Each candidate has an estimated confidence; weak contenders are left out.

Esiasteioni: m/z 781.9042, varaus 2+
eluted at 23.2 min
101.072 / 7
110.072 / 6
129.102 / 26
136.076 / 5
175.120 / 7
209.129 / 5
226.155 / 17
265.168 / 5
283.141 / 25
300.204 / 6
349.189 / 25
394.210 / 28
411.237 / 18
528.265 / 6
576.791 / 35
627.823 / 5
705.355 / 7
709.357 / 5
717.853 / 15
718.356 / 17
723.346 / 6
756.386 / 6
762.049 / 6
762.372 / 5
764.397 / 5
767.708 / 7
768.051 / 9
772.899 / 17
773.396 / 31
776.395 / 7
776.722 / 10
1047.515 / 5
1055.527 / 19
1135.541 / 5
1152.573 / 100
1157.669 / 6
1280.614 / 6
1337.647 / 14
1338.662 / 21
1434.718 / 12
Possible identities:
1. KPGQPPSYTEVFGR (90%)
PTMs: none
Theoretical neutral mass: 1561.7889 Da
Intensity explained: 73%
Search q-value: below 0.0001
Protein match: 1-deoxy-D-xylulose-5-phosphate synthase (dxs, A0A1M6I6A2)
Residues the ladder does not order: P6-G13
Assignments: 175.120 y1, 1055.527 y9, 528.265 y9²⁺, 1152.573 y10, 576.791 y10²⁺, 1280.614 y11, 1337.647 y12, 1434.718 y13, 717.853 y13²⁺, 226.155 b2, 411.237 b4, 1135.541 y10-NH3, 209.129 b2-NH3, 265.168 b3-H2O, 394.210 b4-NH3, 772.899 precursor-H2O²⁺, 773.396 precursor-NH3²⁺, 283.141 internal PGQ, 101.072 imm Q, 136.076 imm Y, 718.356 y13²⁺ M+1, 1338.662 y12 M+1

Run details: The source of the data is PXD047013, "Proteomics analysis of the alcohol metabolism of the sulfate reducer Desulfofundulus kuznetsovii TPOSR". The sample under study is from Desulfofundulus sp. TPOSR. The sample: strain: TPOSR (DSM 110707); genome: GCF_011393055.1; material: cells; treatment: lactate (20 mM) as electron donor; time: mid-exponential phase. The proteins underwent trypsin digestion. Instrument used: Orbitrap Exploris 480. Fragmentation used: HCD.